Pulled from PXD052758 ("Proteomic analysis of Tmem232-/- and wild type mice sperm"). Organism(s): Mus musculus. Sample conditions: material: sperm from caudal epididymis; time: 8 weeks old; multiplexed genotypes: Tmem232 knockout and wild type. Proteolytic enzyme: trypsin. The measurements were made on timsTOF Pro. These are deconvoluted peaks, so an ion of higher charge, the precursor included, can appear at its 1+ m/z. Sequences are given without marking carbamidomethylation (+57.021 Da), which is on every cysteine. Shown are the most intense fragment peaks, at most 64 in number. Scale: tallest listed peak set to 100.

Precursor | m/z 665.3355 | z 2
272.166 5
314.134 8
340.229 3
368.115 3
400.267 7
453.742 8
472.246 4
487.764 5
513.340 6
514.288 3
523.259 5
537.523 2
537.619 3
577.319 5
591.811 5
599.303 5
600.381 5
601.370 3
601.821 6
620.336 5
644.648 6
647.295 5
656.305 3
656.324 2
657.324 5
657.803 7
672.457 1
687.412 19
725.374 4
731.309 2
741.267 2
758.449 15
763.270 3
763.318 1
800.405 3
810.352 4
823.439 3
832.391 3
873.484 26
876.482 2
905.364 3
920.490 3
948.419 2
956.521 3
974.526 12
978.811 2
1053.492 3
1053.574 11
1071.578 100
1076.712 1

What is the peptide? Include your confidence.
EEPTDASSLKPR
Est. probability: 99%

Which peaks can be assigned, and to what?
| m/z | ion |
|---|---|
| 314.134 | int. PTD |
| 400.267 | y3 |
| 487.764 | y9++ |
| 591.811 | y11-H2O++ |
| 600.381 | y5 |
| 656.324 | p-H2O++ |
| 687.412 | y6 |
| 758.449 | y7 |
| 873.484 | y8 |
| 956.521 | y9-H2O |
| 974.526 | y9 |
| 1053.574 | y10-H2O |
| 1071.578 | y10 |